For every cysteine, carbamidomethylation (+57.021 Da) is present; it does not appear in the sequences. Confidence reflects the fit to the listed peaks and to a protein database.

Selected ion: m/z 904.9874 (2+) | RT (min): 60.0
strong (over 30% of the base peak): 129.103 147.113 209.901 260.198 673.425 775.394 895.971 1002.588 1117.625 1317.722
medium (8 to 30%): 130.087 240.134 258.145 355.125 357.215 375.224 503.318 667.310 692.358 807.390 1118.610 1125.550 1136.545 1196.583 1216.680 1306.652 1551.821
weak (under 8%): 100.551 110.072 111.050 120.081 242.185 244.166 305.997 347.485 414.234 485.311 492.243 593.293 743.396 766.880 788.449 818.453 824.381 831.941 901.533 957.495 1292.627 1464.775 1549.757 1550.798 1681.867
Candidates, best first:
1. KESFTVDTLDGIKDIK (firm)
Elemental formula: C80H133N19O28 | Calculated monoisotopic mass: 1807.9567 Da | Precursor error: +1.9 ppm | Share of listed intensity explained: 81% | Bond coverage: 13 of 15 | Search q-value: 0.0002 | Organism: Clostridioides difficile | Neutral mass: 1807.960 Da | Order not shown by the fragments: K1-E2, G11-I12
Identified fragments: 129.103 -> y1-H2O, 673.425 -> y6, 775.394 -> b14++, 1117.625 -> y10, 260.198 -> y2, 1002.588 -> y9, 147.113 -> y1, 895.971 -> precursor-H2O++, 1317.722 -> y12, 807.390 -> b7, 1216.680 -> y11, 240.134 -> b2-H2O, 503.318 -> y4, 1551.821 -> y14, 375.224 -> y3, 1306.652 -> b12, 1136.545 -> b10, 258.145 -> b2, 130.087 -> y1-NH3, 692.358 -> b6, 357.215 -> y3-H2O, 1549.757 -> b14, 492.243 -> b4, 485.311 -> y4-H2O, 788.449 -> y7, 766.880 -> b14-NH3++, 414.234 -> int. DGIK, 1464.775 -> y13, 831.941 -> b15++, 593.293 -> b5, 901.533 -> y8, 242.185 -> y2-H2O, 120.081 -> immonium F

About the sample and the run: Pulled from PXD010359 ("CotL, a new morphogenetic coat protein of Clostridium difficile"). The origin of the sample is Clostridioides difficile 630. The sample: strain: 630; material: spores; extract: total spore proteins, urea 8 M. Digestion protease: trypsin. Tandem mass spectra were obtained on Q Exactive HF by means of HCD fragmentation.